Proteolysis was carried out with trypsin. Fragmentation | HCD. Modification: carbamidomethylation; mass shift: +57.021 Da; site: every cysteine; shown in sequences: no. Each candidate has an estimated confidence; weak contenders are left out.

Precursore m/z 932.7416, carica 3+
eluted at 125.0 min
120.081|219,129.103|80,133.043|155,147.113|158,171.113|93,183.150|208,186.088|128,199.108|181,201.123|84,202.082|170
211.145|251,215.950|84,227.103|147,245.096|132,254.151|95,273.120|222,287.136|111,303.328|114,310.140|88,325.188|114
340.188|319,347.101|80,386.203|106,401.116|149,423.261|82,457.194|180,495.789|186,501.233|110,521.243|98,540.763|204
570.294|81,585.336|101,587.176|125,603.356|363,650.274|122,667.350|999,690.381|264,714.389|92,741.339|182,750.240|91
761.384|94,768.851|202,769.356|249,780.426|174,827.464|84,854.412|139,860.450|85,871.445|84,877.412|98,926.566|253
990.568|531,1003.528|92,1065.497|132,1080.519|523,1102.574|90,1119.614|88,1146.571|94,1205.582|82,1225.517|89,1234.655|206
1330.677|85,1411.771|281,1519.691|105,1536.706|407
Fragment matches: 147.113 -> y1 +K | 423.261 -> y3 +YL | 570.294 -> y4 +M(ox) | 667.350 -> y5 +P | 780.426 -> y6 +I | 990.568 -> y8 +PI | 495.789 -> y8²⁺ | 1119.614 -> y9 +E | 129.103 -> y1-H2O | 926.566 -> y8-CH4SO | 1102.574 -> y9-NH3 | 1330.677 -> y11-CH4SO | 401.116 -> b3-H2O | 587.176 -> b5-H2O | 750.240 -> b6-H2O | 340.188 -> int. EPI | 347.101 -> int. CAD | 521.243 -> int. IPM(ox)Y | 120.081 -> Imm-F | 133.043 -> Imm-C(cam)
Suggested sequence: EECADYEFGTLSDCEPIIPM(ox)YLK, probability 90%
Chemical formula: C122H182N26O43S3; Calculated mass: 2795.2016 Da; Error: +0.5 ppm; Explained intensity: 37%; Measured neutral mass: 2795.203 Da; Order not fixed by the main ion series: E1-C14, P16-I17, Y21-L22